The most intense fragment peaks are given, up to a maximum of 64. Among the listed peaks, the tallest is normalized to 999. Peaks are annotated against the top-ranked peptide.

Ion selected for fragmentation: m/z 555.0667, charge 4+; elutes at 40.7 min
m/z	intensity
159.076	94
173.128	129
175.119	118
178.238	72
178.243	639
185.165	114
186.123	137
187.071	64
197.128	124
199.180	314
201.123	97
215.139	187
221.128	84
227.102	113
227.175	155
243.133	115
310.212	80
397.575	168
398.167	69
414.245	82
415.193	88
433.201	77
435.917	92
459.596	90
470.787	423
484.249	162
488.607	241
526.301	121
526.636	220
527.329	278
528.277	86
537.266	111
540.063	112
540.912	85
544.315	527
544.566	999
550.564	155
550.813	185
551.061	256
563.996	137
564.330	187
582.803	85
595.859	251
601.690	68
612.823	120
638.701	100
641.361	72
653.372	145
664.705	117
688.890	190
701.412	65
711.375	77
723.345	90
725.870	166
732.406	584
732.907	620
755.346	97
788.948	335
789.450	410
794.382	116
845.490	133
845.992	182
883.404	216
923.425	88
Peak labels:
mz,ion
175.119,y1
414.245,y8^2
470.787,y9^2
527.329,y10^2
595.859,y11^2
397.575,y11^3
653.372,y12^2
435.917,y12^3
688.890,y13^2
459.596,y13^3
732.406,y14^2
488.607,y14^3
788.948,y15^2
526.301,y15^3
845.490,y16^2
563.996,y16^3
601.690,y17^3
415.193,b4
528.277,b5
641.361,b6
582.803,b11^2
398.167,b4-NH3
550.564,p-H2O^4
550.813,p-NH3^4
526.636,y15^3+i
551.061,p-NH3^4+i
564.330,y16^3+i
732.907,y14^2+i
789.450,y15^2+i
845.992,y16^2+i
Candidate: (+43.01)-GGKEILLSADHIIIATGGRPR (0.55); or GGK(+43.01)EILLSADHIIIATGGRPR (0.10)
Positional isomers that this scan does not fully resolve.

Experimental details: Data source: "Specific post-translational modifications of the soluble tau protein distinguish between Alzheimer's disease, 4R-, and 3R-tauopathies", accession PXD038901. The sample was taken from Homo sapiens. Recorded for this sample: material: post mortem brain cortex. Digestion: trypsin. MS instrument: Orbitrap Fusion Lumos | fragmentation: HCD.